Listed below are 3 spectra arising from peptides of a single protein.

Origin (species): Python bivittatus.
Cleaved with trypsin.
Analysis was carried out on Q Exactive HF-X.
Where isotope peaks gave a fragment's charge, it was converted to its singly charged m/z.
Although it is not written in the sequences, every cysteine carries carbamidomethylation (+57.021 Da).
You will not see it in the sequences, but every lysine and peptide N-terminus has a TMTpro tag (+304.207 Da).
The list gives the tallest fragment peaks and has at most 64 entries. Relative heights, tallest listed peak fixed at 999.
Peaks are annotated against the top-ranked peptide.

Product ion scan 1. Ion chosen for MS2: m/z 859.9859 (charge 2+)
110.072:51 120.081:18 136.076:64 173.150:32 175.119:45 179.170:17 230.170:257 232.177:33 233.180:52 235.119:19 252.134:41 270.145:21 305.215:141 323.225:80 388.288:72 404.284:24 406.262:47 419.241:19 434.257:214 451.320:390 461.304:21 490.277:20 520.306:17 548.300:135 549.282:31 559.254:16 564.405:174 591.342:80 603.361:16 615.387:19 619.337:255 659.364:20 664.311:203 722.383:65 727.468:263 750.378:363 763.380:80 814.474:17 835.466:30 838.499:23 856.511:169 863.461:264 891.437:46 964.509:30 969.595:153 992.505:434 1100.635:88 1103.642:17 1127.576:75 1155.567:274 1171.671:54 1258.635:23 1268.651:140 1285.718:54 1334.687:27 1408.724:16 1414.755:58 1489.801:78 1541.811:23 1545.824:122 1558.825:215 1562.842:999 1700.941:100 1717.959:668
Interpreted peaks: y(1) = 451.320, y(2) = 564.405, y(3) = 727.468, y(4) = 856.511, y(5) = 969.595, y(6) = 1100.635, y(7) = 1171.671, y(8) = 1285.718, b(1) = 434.257, b(2) = 548.300, b(3) = 619.337, b(4) = 750.378, b(5) = 863.461, b(6) = 992.505, b(7) = 1155.567, b(8) = 1268.651, y(4)-H2O = 838.499, a(1) = 406.262, a(2) = 520.306, a(3) = 591.342, a(4) = 722.383, a(5) = 835.466, a(6) = 964.509, a(7) = 1127.576, immonium Y = 136.076, whole tag = 305.215
Peptide: ENAMLEYLK
Reliability: almost certain, 99%
Also possible: nothing close

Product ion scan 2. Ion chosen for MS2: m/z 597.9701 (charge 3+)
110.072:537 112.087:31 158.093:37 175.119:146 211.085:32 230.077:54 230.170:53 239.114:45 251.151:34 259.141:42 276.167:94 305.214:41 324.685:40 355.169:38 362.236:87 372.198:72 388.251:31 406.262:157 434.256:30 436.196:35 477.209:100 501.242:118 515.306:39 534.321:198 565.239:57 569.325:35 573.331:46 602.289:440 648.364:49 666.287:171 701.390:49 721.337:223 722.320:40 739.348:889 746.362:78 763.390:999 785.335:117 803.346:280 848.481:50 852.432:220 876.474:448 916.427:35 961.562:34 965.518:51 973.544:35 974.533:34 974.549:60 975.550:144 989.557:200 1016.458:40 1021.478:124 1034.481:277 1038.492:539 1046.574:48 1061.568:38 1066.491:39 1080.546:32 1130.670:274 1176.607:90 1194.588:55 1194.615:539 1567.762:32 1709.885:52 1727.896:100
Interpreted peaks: y(1) = 175.119, y(3) = 436.196, y(4) = 565.239, y(5) = 666.287, y(6) = 803.346, y(7) = 916.427, b(1) = 406.262, b(2) = 534.321, b(3) = 648.364, b(4) = 763.390, b(5) = 876.474, b(6) = 989.557, y(1)-NH3 = 158.093, y(3)-CH4SO = 372.198, y(4)-CH4SO = 501.242, y(5)-CH4SO = 602.289, y(6)-CH4SO = 739.348, y(6)-H2O = 785.335, y(7)-CH4SO = 852.432, y(8)-CH4SO = 965.518, y(9)-CH4SO = 1080.546, y(10)-CH4SO = 1194.588, b(4)-NH3 = 746.362, a(5) = 848.481, a(6) = 961.562, immonium H = 110.072, immonium R-NH3 = 112.087, whole tag = 305.214
Peptide: TQNDLIHTENM[+15.9949]R
Reliability: almost certain, 99%
Also possible: nothing close

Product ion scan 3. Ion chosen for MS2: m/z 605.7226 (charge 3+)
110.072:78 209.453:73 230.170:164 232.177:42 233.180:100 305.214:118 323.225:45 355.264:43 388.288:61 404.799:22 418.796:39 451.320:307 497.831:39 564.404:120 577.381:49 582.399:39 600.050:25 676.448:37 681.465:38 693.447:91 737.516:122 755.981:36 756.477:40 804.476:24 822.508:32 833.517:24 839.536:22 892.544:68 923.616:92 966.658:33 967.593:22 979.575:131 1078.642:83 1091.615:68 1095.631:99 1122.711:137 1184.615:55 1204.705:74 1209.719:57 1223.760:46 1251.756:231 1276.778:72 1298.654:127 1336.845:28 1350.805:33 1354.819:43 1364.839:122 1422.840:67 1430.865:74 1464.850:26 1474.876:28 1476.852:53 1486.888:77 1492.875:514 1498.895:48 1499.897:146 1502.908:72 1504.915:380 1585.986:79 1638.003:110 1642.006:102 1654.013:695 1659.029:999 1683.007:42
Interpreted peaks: y(1) = 451.320, y(2) = 564.404, y(3) = 693.447, y(5) = 892.544, y(6) = 979.575, y(7) = 1078.642, b(1) = 737.516, b(2)++ = 418.796, b(3) = 923.616, b(4)++ = 497.831, b(5) = 1122.711, b(6) = 1251.756, b(7) = 1364.839, y(4)-NH3 = 804.476, a(6) = 1223.760, a(7) = 1336.845, parent-NH3+++ = 600.050, whole tag = 305.214
Peptide: KVSAQEIK
Reliability: almost certain, 99%
Also possible: nothing close

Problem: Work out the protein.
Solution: Ezrin isoform X1 (EZR, A0A9F3QSZ1).

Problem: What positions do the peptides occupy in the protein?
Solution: KVSAQEIK (64-71), ENAMLEYLK (185-193), TQNDLIHTENMR (548-559).

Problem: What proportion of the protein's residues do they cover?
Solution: The coverage comes to 29 of 586 residues, or 5%.